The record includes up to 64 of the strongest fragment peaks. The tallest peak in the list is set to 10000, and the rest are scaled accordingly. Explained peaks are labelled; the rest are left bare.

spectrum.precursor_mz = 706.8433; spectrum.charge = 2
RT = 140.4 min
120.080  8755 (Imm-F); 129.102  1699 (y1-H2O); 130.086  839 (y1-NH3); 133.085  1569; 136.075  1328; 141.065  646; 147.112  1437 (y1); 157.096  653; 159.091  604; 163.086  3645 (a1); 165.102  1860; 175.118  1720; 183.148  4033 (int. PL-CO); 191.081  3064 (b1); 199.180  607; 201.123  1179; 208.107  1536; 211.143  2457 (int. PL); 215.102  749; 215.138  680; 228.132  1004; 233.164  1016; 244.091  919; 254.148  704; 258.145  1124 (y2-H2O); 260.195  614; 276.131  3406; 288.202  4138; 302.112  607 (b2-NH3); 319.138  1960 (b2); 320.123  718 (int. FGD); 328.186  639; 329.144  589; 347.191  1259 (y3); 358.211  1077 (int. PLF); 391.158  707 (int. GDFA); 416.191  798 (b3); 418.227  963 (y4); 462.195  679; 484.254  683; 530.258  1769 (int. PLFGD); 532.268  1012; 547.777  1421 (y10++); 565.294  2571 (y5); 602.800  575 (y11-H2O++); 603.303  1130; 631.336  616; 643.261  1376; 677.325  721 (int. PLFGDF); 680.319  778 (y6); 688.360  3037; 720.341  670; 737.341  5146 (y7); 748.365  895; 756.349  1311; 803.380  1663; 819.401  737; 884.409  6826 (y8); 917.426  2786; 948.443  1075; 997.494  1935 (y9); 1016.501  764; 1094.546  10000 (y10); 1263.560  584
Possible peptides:
* (carb)-FQPLFGDFAAEK - 0.99
Monoisotopic mass: 1411.6772 Da
Error: -3.7 ppm
Bond coverage: 10 of 11
Protein: Ribosome biogenesis regulatory protein homolog (RRS1, Q15050)
Protein's organism: Homo sapiens
Precursor neutral mass: 1411.672 Da
Residues the ladder does not order: A10-E11

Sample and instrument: Sample from Homo sapiens. Recorded for this sample: run type: fraction series; strain: HEK293; material: cells; dose: 1 mg peptide; fraction: 01. Cleavage enzyme: trypsin. Acquired with HCD fragmentation.